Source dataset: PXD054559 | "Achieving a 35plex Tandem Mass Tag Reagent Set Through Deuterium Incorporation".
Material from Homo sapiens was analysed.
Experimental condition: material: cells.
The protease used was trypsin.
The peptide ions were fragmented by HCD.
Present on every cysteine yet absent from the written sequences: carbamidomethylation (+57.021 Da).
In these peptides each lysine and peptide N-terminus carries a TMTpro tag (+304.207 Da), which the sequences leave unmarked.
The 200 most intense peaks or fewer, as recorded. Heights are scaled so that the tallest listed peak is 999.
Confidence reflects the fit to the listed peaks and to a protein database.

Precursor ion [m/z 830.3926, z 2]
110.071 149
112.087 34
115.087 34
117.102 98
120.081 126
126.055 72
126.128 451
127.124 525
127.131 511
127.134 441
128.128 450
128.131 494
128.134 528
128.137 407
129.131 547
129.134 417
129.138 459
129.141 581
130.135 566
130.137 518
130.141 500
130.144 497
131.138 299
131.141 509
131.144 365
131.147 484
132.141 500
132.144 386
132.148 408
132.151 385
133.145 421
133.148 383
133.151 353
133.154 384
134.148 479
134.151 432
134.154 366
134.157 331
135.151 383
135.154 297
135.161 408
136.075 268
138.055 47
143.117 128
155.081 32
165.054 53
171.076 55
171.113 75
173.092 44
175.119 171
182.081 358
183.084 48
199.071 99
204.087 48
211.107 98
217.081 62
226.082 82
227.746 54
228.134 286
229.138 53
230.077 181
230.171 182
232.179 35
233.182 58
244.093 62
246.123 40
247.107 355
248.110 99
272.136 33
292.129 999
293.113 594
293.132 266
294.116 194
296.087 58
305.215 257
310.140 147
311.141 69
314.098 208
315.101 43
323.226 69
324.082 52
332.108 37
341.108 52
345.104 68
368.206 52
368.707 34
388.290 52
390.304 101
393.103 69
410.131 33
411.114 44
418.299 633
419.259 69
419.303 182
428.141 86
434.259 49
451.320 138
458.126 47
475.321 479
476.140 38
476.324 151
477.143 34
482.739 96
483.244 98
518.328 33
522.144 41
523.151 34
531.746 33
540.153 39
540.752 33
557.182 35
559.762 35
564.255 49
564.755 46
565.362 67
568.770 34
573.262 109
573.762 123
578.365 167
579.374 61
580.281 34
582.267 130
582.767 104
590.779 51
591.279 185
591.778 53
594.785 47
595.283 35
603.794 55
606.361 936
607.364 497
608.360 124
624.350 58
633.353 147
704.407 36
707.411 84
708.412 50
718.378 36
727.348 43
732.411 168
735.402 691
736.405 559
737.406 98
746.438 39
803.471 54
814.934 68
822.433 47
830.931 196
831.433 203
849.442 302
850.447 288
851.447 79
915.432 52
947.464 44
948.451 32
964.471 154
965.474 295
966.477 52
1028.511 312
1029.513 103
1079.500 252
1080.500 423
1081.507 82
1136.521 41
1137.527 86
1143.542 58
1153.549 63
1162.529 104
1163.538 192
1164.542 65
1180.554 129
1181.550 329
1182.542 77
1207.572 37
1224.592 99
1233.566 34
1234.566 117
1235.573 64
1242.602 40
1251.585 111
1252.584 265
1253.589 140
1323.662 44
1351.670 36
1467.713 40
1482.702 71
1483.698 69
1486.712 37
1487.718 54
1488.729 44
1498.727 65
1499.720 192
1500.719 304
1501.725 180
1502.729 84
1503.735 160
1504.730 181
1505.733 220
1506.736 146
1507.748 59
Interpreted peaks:
  126.13 reporter
  127.12 reporter
  127.13 reporter
  127.13 reporter
  128.13 reporter
  128.13 reporter
  128.13 reporter
  128.14 reporter
  129.13 reporter
  129.13 reporter
  129.14 reporter
  129.14 reporter
  130.14 reporter
  130.14 reporter
  130.14 reporter
  130.14 reporter
  131.14 reporter
  131.14 reporter
  131.14 reporter
  131.15 reporter
  132.14 reporter
  132.14 reporter
  132.15 reporter
  132.15 reporter
  133.15 reporter
  133.15 reporter
  133.15 reporter
  133.15 reporter
  134.15 reporter
  134.15 reporter
  134.15 reporter
  134.16 reporter
  135.15 reporter
  135.15 reporter
  135.16 reporter
  136.08 immonium Y
  182.08 y1
  183.08 y1 M+1
  292.13 y2-H2O
  293.11 y2-NH3
  293.13 y2-H2O M+1
  294.12 y2-NH3 M+1
  305.22 cleaved tag
  310.14 y2
  311.14 y2 M+1
  314.10 internal DDT-H2O
  315.10 internal DDT-H2O M+1
  332.11 internal DDT
  345.10 internal NDD
  390.30 a1
  418.30 b1
  419.30 b1 M+1
  475.32 b2
  476.32 b2 M+1
  578.37 a3
  579.37 a3 M+1
  606.36 b3
  607.36 b3 M+1
  707.41 a4
  708.41 a4 M+1
  735.40 b4
  736.41 b4 M+1
  737.41 b4 M+2
  849.44 b5
  850.45 b5 M+1
  851.45 b5 M+2
  964.47 b6
  1079.50 b7
  1162.53 b8-H2O
  1180.55 b8
  1233.57 b9-H2O
  1234.57 b9-NH3
  1235.57 b9-NH3 M+1
  1251.59 b9
Call: LGMENDDTAVQY
How sure: 99%
PTMs: only the fixed ones
Theoretical neutral mass: 1658.7782 Da
Error: -4.6 ppm
Intensity explained: 69%
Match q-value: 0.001
Species: Homo sapiens
Neutral mass: 1658.771 Da
Termini: one end was not made by the enzyme